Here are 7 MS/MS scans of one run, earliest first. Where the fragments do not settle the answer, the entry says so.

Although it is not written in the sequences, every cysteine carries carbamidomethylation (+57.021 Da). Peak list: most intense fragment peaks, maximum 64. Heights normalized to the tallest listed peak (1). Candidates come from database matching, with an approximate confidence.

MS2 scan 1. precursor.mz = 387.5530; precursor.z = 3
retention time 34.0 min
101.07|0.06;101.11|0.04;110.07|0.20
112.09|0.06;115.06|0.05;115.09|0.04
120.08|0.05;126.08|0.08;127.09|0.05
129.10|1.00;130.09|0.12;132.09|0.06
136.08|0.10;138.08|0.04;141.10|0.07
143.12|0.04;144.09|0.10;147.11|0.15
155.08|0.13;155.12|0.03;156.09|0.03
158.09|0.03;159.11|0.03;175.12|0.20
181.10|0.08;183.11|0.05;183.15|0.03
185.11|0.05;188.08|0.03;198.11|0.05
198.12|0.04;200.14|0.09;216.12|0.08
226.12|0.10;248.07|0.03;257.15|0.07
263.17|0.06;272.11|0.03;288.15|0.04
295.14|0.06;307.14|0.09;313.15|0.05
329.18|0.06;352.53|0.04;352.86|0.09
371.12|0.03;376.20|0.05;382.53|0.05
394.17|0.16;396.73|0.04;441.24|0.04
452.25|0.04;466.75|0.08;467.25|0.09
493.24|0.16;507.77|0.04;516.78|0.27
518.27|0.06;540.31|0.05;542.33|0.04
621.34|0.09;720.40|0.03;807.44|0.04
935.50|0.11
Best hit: KPGASVKVSCK
Confidence: confident, 99%
Identified fragments:
147.11	y1 +K
307.14	y2 +C
394.17	y3 +S
493.24	y4 +V
621.34	y5 +K
720.40	y6 +V
807.44	y7 +S
935.50	y9 +GA
516.78	y10^2 +P
441.24	b5
540.31	b6 +V
507.77	b10^2
129.10	y1-18
130.09	y1-17
101.11	a1
226.12	int PGA
313.15	int PGAS

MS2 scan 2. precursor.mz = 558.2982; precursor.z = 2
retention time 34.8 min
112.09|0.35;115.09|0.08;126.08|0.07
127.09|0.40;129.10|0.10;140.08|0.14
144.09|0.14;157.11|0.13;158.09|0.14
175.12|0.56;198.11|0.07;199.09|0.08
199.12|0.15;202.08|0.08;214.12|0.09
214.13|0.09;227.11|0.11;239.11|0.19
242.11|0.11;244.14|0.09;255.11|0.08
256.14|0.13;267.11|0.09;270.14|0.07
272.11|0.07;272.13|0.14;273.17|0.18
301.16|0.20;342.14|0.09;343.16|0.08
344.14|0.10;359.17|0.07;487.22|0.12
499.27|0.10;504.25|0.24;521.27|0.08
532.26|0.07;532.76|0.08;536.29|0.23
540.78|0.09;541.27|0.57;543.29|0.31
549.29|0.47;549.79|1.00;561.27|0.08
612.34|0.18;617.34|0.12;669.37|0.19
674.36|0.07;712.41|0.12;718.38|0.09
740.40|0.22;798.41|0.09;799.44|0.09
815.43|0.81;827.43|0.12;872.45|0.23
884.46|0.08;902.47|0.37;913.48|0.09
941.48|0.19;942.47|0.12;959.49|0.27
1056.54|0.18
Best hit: GRLLDANSGGR
Confidence: confident, 98%
Identified fragments:
175.12	y1 +R
561.27	y6
902.47	y9 +LLD
214.13	b2 +GR
740.40	b7
827.43	b8 +S
884.46	b9 +G
941.48	b10 +G
157.11	y1-18
158.09	y1-17
272.13	y3-17
359.17	y4-17
521.27	y10-17^2
712.41	a7
799.44	a8
913.48	a10
549.29	precursor-18^2
549.79	precursor-17^2
202.08	int SGG
112.09	immonium R-17

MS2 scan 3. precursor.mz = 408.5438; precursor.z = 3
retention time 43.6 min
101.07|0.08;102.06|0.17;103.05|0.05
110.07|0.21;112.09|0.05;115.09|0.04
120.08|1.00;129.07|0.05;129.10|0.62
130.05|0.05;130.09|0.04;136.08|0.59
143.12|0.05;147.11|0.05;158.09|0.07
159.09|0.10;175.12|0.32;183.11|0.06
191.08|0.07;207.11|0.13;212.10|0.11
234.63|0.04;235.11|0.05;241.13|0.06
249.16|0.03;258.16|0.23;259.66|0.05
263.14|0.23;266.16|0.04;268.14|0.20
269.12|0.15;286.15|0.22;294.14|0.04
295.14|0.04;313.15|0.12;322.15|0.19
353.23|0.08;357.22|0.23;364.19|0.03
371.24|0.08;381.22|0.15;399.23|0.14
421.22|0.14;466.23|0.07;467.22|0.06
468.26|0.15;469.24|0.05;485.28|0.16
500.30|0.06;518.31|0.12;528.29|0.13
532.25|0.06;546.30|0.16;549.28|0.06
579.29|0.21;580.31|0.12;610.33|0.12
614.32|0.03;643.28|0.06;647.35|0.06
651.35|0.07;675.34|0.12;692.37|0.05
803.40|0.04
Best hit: ERLFEQVM(+15.99)R
Confidence: confident, 99%
Identified fragments:
175.12	y1 +R
322.15	y2 +M(+15.99)
421.22	y3 +V
549.28	y4 +Q
286.15	b2 +ER
399.23	b3 +L
546.30	b4 +F
675.34	b5 +E
803.40	b6 +Q
158.09	y1-17
357.22	y3-64
485.28	y4-64
532.25	y4-17
614.32	y5-64
268.14	b2-18
269.12	b2-17
381.22	b3-18
528.29	b4-18
102.06	a1
258.16	a2
371.24	a3
518.31	a4
647.35	a5
101.07	immonium Q
112.09	immonium R-17
120.08	immonium F

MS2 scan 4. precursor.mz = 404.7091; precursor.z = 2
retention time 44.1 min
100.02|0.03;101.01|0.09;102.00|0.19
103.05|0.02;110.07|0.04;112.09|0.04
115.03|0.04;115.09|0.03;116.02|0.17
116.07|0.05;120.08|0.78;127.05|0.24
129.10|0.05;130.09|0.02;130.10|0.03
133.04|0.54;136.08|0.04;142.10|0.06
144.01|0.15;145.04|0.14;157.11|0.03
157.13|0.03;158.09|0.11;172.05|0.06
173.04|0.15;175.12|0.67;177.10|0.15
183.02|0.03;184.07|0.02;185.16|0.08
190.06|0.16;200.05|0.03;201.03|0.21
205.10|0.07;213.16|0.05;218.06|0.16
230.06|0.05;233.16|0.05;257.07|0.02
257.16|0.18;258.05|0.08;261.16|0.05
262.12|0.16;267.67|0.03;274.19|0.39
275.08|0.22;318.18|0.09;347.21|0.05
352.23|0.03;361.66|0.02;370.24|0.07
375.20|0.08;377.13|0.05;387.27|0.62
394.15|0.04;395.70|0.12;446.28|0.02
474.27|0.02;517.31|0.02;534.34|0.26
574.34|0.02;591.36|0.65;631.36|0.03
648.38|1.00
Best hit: CGGFLVR
Confidence: confident, 99%
Identified fragments:
175.12	y1 +R
274.19	y2 +V
387.27	y3 +L
534.34	y4 +F
267.67	y4^2
591.36	y5 +G
648.38	y6 +G
218.06	b2 +CG
275.08	b3 +G
157.11	y1-18
158.09	y1-17
257.16	y2-17
370.24	y3-17
517.31	y4-17
574.34	y5-17
631.36	y6-17
200.05	b2-18
257.07	b3-18
133.04	a1
190.06	a2
395.70	precursor-18^2
177.10	int GF-28
185.16	int LV-28
205.10	int GF
213.16	int LV
233.16	int FL-28
261.16	int FL
262.12	int GGF
318.18	int GFL
375.20	int GGFL
112.09	immonium R-17
120.08	immonium F

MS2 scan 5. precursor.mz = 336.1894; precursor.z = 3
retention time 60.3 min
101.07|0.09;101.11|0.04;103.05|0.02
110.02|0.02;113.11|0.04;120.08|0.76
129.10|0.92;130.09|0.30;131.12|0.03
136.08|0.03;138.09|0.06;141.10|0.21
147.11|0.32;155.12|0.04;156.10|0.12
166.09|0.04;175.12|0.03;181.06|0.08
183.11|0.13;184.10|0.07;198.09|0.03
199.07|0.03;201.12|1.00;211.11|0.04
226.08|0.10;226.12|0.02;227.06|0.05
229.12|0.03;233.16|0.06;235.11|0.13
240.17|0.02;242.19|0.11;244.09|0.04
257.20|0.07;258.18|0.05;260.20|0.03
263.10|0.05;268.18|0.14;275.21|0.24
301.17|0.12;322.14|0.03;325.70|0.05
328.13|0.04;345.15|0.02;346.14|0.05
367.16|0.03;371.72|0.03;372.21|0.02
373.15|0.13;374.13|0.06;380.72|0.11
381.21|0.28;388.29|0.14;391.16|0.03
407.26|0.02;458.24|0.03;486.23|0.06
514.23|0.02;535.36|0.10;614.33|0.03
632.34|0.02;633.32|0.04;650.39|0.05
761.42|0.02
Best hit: EVQYLLNK
Confidence: likely, 75%
Other candidates: EVQYLNLK (unlikely, 10%)
Two adjacent residues could be the other way round.
Identified fragments (top candidate):
147.11	y1 +K
650.39	y5
325.70	y5^2
229.12	b2 +EV
633.32	b5 +QYL
129.10	y1-18
130.09	y1-17
761.42	y6-17
381.21	y6-17^2
211.11	b2-18
201.12	a2
101.07	immonium Q
101.11	immonium K
136.08	immonium Y

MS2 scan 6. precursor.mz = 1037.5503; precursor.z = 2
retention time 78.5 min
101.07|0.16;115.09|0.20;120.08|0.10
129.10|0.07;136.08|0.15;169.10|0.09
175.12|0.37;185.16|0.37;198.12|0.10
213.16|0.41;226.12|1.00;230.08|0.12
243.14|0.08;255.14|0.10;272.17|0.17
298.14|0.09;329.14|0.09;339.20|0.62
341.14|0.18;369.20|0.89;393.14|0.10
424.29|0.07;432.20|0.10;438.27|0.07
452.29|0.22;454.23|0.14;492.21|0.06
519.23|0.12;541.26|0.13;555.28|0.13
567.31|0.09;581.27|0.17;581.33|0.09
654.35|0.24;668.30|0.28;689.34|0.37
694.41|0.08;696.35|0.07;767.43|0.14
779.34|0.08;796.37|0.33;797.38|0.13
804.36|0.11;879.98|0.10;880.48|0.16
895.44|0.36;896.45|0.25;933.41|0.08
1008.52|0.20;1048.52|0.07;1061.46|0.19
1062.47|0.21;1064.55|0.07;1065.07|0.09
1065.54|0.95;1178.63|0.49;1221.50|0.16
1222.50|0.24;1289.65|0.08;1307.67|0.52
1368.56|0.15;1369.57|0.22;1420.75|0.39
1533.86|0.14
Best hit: VTDPQLLELGLVQSPDGHR
Confidence: confident, 99%
Identified fragments:
175.12	y1 +R
369.20	y3 +GH
581.27	y5 +PD
796.37	y7 +QS
895.44	y8 +V
1008.52	y9 +L
1065.54	y10 +G
1178.63	y11 +L
1307.67	y12 +E
1420.75	y13 +L
879.98	y16^2 +PQL
541.26	b5
654.35	b6 +L
767.43	b7 +L
779.34	y7-17
1048.52	y10-17
1289.65	y12-18
298.14	b3-18
185.16	int LV-28
198.12	int PQ-28
213.16	int LV
226.12	int PQ
339.20	int PQL
341.14	int DPQ
452.29	int PQLL
454.23	int DPQL
694.41	int PQLLEL
101.07	immonium Q
880.48	y16^2 isotope

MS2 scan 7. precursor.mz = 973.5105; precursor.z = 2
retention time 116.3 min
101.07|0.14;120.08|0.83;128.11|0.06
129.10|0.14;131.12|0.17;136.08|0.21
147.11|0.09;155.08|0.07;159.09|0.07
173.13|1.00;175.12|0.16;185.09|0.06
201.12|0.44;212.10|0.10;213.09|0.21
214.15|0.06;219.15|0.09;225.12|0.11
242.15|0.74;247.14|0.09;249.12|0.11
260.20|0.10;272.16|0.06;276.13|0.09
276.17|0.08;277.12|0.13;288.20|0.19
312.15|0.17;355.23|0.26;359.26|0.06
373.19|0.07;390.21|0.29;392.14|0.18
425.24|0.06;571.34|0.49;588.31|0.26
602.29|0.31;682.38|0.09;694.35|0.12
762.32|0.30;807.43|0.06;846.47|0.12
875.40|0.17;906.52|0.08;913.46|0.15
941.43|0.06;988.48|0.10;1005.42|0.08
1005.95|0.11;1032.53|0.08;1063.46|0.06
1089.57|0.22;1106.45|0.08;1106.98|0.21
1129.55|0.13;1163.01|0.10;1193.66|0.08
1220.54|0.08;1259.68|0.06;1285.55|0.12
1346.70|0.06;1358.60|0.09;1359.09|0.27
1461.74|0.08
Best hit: IQLMNSGIGWFQPDVLK
Confidence: confident, 99%
Identified fragments:
147.11	y1 +K
260.20	y2 +L
359.26	y3 +V
571.34	y5 +PD
846.47	y7 +FQ
1089.57	y9 +GW
1259.68	y11 +GI
1346.70	y12 +S
242.15	b2 +IQ
355.23	b3 +L
129.10	y1-18
682.38	y6-17
225.12	b2-17
214.15	a2
312.15	int PDV
373.19	int FQP
425.24	int PDVL
101.07	immonium Q
120.08	immonium F
159.09	immonium W

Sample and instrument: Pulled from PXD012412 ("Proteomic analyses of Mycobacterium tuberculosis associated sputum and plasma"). Species in the dataset: Mycobacterium tuberculosis and Homo sapiens. Sample details: extract: FASP tryptic digest. Proteins were proteolysed with trypsin. Measured on Q Exactive (HCD).